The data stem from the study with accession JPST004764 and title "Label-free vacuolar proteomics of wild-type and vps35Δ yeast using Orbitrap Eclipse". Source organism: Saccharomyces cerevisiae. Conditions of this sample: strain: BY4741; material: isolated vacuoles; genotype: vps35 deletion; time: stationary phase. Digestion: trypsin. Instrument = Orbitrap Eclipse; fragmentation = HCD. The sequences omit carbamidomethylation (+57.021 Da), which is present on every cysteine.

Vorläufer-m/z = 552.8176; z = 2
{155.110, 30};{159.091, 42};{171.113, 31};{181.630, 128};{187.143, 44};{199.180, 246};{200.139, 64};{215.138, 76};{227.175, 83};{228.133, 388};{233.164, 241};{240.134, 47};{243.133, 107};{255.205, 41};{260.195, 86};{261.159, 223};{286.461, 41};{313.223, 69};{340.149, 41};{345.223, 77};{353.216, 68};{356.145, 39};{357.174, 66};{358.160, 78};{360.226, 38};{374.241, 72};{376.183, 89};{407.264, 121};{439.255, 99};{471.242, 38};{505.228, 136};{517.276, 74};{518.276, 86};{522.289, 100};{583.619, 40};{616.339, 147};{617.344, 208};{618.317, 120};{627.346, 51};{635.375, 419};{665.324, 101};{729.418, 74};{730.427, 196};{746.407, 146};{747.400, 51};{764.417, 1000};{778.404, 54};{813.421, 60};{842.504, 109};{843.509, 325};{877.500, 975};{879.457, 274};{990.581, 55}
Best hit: GGIIELDFIK
ID confidence: very high
Lower-ranked matches: -
Molecular formula: C52H85N11O15 | Calculated mass: 1103.6227 Da | Intensity explained: 64% | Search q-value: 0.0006 | Protein: Protein transport protein SEC1 (SEC1, P30619) | Taxon: Saccharomyces cerevisiae | Observed mass: 1103.621 Da | Residues whose order the peaks leave open: I9-K10
Explained peaks:
{155.110, 30} none;{159.091, 42} none;{171.113, 31} int. GI;{181.630, 128} none;{187.143, 44} none;{199.180, 246} int. II-CO;{200.139, 64} a3;{215.138, 76} int. IE-CO;{227.175, 83} int. II;{228.133, 388} b3;{233.164, 241} int. FI-CO;{240.134, 47} none;{243.133, 107} int. IE;{255.205, 41} none;{260.195, 86} y2;{261.159, 223} int. FI;{286.461, 41} none;{313.223, 69} none;{340.149, 41} int. ELD-H2O;{345.223, 77} none;{353.216, 68} none;{356.145, 39} none;{357.174, 66} none;{358.160, 78} int. ELD;{360.226, 38} none;{374.241, 72} none;{376.183, 89} int. LDF;{407.264, 121} y3;{439.255, 99} y7^2;{471.242, 38} int. IELD;{505.228, 136} int. ELDF;{517.276, 74} none;{518.276, 86} none;{522.289, 100} y4;{583.619, 40} none;{616.339, 147} none;{617.344, 208} none;{618.317, 120} none;{627.346, 51} none;{635.375, 419} y5;{665.324, 101} none;{729.418, 74} none;{730.427, 196} none;{746.407, 146} y6-H2O;{747.400, 51} none;{764.417, 1000} y6;{778.404, 54} none;{813.421, 60} none;{842.504, 109} none;{843.509, 325} none;{877.500, 975} y7;{879.457, 274} none;{990.581, 55} y8